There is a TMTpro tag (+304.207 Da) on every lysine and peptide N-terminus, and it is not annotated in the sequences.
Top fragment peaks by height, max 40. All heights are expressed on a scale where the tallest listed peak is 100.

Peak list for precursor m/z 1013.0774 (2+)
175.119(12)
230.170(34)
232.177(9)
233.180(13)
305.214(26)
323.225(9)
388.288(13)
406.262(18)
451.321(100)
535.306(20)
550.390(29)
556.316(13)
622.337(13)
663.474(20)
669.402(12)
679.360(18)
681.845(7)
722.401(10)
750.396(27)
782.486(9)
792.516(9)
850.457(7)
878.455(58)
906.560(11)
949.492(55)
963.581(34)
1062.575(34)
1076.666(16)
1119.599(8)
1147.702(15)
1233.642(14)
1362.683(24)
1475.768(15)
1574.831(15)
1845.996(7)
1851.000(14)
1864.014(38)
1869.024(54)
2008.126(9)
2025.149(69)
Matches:
- TESGAQALGNELVK (near certain, 99%)
Calculated monoisotopic mass: 2024.1399 Da
Precursor error: +0.2 ppm
Explained intensity: 73%
Bond coverage: 13 of 13
Protein: Dedicator of cytokinesis protein 9 (DOCK9, Q9BZ29)
Protein positions: 838-851
Protein's organism: Homo sapiens
Neutral mass: 2024.140 Da
Order taken from the database: none
Assigned peaks:
* 451.321 = y1
* 2025.149 = precursor
* 878.455 = b6
* 949.492 = b7
* 963.581 = y6
* 1062.575 = b8
* 550.390 = y2
* 750.396 = b5
* 305.214 = tag ion
* 1362.683 = b11
* 663.474 = y3
* 535.306 = b2
* 679.360 = b4
* 406.262 = b1
* 1076.666 = y7
* 1574.831 = b13
* 1147.702 = y8
* 1475.768 = b12
* 1233.642 = b10
* 622.337 = b3
* 906.560 = y5
* 722.401 = a5
* 792.516 = y4
* 1119.599 = b9
* 850.457 = a6

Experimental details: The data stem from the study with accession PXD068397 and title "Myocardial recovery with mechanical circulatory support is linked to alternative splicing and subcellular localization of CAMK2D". Sample species: Homo sapiens. The peptides come from proteins digested with trypsin. The peptides were measured on Q Exactive HF-X. Fragments with a clear isotope pattern were recalculated as singly charged ions.